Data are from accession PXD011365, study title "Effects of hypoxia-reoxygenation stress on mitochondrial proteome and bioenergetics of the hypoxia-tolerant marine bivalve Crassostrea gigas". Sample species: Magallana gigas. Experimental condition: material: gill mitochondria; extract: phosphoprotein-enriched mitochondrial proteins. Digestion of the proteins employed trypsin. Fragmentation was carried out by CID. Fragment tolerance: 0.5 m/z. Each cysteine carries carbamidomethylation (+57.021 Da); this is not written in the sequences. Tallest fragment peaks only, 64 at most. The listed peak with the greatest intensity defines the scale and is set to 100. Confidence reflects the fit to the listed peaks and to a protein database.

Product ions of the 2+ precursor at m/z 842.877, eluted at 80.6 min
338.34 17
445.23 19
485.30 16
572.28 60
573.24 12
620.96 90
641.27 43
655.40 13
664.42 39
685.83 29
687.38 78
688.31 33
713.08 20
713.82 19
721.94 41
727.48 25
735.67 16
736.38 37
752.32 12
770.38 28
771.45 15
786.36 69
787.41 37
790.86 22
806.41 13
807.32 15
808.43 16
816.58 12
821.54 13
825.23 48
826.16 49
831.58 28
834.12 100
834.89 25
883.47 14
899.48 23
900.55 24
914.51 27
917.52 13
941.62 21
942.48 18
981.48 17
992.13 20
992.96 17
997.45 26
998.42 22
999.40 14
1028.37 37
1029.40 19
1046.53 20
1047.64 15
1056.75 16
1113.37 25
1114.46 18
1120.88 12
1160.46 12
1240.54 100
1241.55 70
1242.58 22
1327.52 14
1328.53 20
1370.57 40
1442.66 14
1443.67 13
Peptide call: LEDSPDNQVDSFYR, probability 0.99
Modified residues: none
Chemical formula: C72H105N19O28
Monoisotopic mass: 1683.7376 Da
Intensity explained: 54%
Bonds covered: 10 of 13
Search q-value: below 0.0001
Residues whose order the peaks leave open: L1-E2, P5-D6, Y13-R14
Annotated peaks: 338.34 -> y2 +YR, 485.30 -> y3 +F, 572.28 -> y4 +S, 687.38 -> y5 +D, 786.36 -> y6 +V, 914.51 -> y7 +Q, 1028.37 -> y8 +N, 1240.54 -> y10 +PD, 620.96 -> y10++, 1327.52 -> y11 +S, 664.42 -> y11++, 1442.66 -> y12 +D, 721.94 -> y12++, 445.23 -> b4, 899.48 -> b8, 1113.37 -> b10 +VD, 981.48 -> b9-NH3, 834.12 -> precursor-H2O++, 573.24 -> y4 iso1, 688.31 -> y5 iso1, 787.41 -> y6 iso1, 1029.40 -> y8 iso1, 1114.46 -> b10 iso1, 1241.55 -> y10 iso1, 1443.67 -> y12 iso1